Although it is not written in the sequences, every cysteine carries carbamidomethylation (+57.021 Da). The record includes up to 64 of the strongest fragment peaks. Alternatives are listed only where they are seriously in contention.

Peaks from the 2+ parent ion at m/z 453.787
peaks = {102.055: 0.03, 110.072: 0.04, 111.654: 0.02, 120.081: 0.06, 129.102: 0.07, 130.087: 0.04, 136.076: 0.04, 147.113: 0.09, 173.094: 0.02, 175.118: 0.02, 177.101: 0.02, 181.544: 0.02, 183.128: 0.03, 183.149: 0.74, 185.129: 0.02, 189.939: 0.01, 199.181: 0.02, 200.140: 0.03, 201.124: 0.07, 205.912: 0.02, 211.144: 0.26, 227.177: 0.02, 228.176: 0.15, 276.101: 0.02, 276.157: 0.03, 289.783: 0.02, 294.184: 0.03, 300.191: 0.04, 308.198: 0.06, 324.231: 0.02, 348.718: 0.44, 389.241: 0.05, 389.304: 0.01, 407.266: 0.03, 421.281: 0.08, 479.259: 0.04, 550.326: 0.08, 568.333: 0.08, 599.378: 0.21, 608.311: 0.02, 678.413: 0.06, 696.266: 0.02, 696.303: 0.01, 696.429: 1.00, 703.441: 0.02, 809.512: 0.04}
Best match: PLPPILEK [0.80]
Precursor neutral mass: 905.559 Da
Matched peaks: 102.055: Imm-E; 129.102: y_1-H2O; 130.087: y_1-NH3; 147.113: y_1; 183.149: a_2; 199.181: internal-IL-CO; 211.144: b_2; 227.177: internal-IL; 276.157: y_2; 300.191: y_5++; 308.198: b_3; 324.231: internal-PIL; 348.718: y_6++; 389.241: y_3; 421.281: internal-LPPI; 550.326: internal-PPILE; 599.378: y_5; 678.413: y_6-H2O; 696.429: y_6; 809.512: y_7

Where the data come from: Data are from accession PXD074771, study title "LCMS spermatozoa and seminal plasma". Derived from Equus caballus. Ejaculates separated into seminal plasma and sperm pellet; proteins digested and analysed by Vanquish nanoLC with Orbitrap Exploris 240 in DDA mode; Sequest HT search against horse UniProt proteome, 1% FDR. Sample details: material: spermatozoa (semen pellet). The enzyme used for digestion was trypsin. MS/MS fragmentation: HCD.